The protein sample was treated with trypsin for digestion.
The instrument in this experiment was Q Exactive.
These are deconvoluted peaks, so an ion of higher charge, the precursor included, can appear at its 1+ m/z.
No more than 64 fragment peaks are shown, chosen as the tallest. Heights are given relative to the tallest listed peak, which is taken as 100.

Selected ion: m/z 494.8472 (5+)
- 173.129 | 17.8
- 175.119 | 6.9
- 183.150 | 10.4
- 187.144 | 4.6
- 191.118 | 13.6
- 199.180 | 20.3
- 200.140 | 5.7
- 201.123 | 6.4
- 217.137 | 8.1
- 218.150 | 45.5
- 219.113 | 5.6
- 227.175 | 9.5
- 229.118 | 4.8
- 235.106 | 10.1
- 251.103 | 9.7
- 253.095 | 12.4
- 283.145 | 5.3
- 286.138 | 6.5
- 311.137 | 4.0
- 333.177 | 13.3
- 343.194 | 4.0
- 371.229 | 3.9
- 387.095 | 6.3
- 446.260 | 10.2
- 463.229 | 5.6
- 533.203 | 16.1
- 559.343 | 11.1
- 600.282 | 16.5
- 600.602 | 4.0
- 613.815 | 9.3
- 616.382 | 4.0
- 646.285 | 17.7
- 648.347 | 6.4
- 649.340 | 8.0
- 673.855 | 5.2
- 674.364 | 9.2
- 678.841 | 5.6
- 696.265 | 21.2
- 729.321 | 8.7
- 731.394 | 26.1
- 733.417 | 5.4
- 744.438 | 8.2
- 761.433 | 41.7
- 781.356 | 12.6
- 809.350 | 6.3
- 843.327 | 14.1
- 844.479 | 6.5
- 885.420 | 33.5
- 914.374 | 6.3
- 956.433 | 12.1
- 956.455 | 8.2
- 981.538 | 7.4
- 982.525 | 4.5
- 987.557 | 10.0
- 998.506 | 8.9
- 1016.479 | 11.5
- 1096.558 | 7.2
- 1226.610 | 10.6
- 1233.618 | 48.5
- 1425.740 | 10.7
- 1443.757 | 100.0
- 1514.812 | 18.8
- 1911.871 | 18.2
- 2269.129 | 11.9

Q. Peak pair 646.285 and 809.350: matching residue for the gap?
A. The peaks are 163.065 apart, matching tyrosine (Y) with residue mass 163.063.

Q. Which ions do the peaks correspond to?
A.
y2 +AK: 218.150
y3 +D: 333.177
y4 +L: 446.260
y5 +L: 559.343
y6 +D: 674.364
y7 +G: 731.394
y8 +L: 844.479
y9 +H: 981.538
y10 +D: 1096.558
y11 +H: 1233.618
y12++ +I: 673.855
y13 +P: 1443.757
y14 +A: 1514.812
b3 +IKE: 371.229
b5 +C(+57.02)D: 646.285
b6 +Y: 809.350
b16: 1911.871
y2-H2O: 200.140
y2-NH3: 201.123
y13-H2O: 1425.740
a6: 781.356
int FA-CO: 191.118
int LL-CO: 199.180
int FA: 219.113
int LL: 227.175
int DL: 229.118
int HD: 253.095
int YF-CO: 283.145
int LGD: 286.138
int YF: 311.137
int PIHD: 463.229
int KEC(+57.02)D: 533.203

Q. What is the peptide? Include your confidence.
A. IKEC(+57.02)DYFAPIHDHLGDLLDAK (high, 99%)